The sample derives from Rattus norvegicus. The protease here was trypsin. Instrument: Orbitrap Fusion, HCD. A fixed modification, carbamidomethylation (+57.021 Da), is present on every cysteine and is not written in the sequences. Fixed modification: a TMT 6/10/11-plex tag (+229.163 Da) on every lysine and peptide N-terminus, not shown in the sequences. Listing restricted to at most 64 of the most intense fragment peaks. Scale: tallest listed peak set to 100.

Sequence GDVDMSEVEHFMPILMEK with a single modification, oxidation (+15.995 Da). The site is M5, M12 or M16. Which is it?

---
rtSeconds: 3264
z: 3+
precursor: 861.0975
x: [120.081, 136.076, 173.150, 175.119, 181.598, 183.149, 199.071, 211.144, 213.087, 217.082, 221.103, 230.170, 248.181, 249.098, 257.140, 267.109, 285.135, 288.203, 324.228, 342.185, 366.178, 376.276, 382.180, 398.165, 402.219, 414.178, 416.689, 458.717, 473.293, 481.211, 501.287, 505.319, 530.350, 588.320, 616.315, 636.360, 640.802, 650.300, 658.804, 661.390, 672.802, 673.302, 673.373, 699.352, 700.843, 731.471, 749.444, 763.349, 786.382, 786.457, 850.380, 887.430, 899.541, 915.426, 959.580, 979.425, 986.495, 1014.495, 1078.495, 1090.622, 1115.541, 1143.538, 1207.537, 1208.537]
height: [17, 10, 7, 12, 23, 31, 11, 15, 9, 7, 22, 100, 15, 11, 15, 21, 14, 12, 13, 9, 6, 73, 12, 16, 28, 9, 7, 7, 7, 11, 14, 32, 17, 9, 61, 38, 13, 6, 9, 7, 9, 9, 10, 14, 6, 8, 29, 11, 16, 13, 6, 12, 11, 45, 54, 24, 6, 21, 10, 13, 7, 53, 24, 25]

The site that agrees with b7 at 979.425, y7 at 1090.622 and b9 at 1207.537 is M5 and not M12. Take y3 at 636.360, y4 at 749.444 and y6 at 959.580: this evidence fits M5 and not M16. It is on M5, making the peptide GDVDM(ox)SEVEHFMPILMEK.

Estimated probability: 0.99
Ions assigned: [(120.081, "Imm-F"), (230.170, "whole tag"), (324.228, "internal PIL"), (342.185, "internal MPI"), (366.178, "internal VEH"), (376.276, "y1"), (402.219, "b2"), (414.178, "internal EHF"), (473.293, "a3"), (501.287, "b3"), (505.319, "y2"), (588.320, "a4"), (616.315, "b4"), (636.360, "y3"), (672.802, "b10²⁺"), (673.302, "b10²⁺ 13C"), (699.352, "b5-CH4SO"), (749.444, "y4"), (763.349, "b5"), (786.382, "b6-CH4SO"), (850.380, "b6"), (915.426, "b7-CH4SO"), (959.580, "y6"), (979.425, "b7"), (1014.495, "b8-CH4SO"), (1078.495, "b8"), (1090.622, "y7"), (1143.538, "b9-CH4SO"), (1207.537, "b9"), (1208.537, "b9 13C")]